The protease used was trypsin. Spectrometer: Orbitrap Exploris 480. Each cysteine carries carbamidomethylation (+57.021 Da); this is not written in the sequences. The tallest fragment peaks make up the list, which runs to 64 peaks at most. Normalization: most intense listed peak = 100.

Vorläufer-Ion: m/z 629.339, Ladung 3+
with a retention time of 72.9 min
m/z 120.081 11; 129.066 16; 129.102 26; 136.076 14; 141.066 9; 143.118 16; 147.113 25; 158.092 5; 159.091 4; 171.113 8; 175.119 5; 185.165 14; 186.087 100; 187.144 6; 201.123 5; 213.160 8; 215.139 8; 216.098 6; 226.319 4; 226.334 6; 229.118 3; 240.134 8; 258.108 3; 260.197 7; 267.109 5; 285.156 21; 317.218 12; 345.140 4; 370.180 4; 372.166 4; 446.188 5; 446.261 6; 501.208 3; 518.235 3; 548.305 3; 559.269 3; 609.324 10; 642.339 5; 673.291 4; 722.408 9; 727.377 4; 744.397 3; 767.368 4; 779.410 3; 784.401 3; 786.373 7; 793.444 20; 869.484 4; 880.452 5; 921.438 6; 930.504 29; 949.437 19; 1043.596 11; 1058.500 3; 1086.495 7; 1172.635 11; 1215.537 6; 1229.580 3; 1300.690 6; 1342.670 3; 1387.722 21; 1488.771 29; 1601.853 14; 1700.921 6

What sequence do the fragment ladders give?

The precursor's neutral mass is 1884.995 Da, given m/z 629.339 and charge 3+.

y ions: C-terminus first, starting mass water plus a proton (19.018):
y1 147.113: +128.095 = K
y2 260.197: +113.084 = L/I
y3 317.218: +57.021 = G
y4 446.261: +129.043 = E
y5 609.324: +163.063 = Y
y6 722.408: +113.084 = L/I
y7 793.444: +71.036 = A
y8 930.504: +137.060 = H
y9 1043.596: +113.092 = L/I
y10 1172.635: +129.039 = E
y11 1300.690: +128.055 = Q
y12 1387.722: +87.032 = S
y13 1488.771: +101.049 = T
y14 1601.853: +113.082 = L/I
y15 1700.921: +99.068 = V
Gap between the last y ion and the whole peptide (MH+): 185.08 = tentatively A + N, or G + Q, order unknown

b series, read from the N-terminus, starting from a proton (1.007):
b2 186.087: +185.080 = tentatively A + N, or G + Q, order unknown
b3 285.156: +99.069 = V

What the steps support is [185.080]VLTSQELHALYEGLK; they leave the rest open. Each L may be isoleucine.

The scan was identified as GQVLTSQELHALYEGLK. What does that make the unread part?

Gap 185.080 -> GQ (185.080)
Calculated mass 1884.995 Da; observed 1884.995 Da.

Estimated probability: 99%
Peak assignments:
y1-H2O: 129.102
imm Y: 136.076
GL-CO internal: 143.118
y1: 147.113
a2: 158.092
GL internal: 171.113
VL-CO internal: 185.165
b2: 186.087
LT-CO internal: 187.144
VL internal: 213.160
LT internal: 215.139
SQ internal: 216.098
QE internal: 258.108
y2: 260.197
b3: 285.156
y3: 317.218
SQE internal: 345.140
TSQE internal: 446.188
y4: 446.261
y5: 609.324
y11-NH3++: 642.339
y6: 722.408
y7: 793.444
y8: 930.504
y9: 1043.596
y10: 1172.635
y11: 1300.690
y12: 1387.722
y13: 1488.771
y14: 1601.853
y15: 1700.921